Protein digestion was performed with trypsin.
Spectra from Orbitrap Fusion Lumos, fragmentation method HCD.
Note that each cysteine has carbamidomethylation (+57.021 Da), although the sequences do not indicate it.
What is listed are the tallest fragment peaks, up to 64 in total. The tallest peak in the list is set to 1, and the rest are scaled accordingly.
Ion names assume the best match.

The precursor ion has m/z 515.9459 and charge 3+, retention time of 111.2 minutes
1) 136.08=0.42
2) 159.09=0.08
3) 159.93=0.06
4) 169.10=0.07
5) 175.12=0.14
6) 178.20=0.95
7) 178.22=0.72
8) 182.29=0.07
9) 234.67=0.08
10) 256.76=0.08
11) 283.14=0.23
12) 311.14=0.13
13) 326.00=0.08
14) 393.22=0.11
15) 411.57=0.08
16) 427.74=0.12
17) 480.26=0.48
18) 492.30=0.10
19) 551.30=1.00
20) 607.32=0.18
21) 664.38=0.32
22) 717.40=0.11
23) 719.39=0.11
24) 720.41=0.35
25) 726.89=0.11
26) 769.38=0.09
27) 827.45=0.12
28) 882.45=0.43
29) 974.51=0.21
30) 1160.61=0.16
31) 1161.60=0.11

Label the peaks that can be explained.
y5 at 551.30, y4 at 480.26, b7 at 882.45, imm. Y at 136.08, y6 at 664.38, FY-CO internal at 283.14, y8 at 974.51, y1 at 175.12, FY internal at 311.14, y7 at 827.45, y3 at 393.22, b6 at 719.39, imm. W at 159.09

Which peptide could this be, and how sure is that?
ISGKWFYIASAFR (99%)

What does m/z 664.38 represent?
For m/z 664.38, the assignment is y6: the last 6 residues (IASAFR), charge 1+.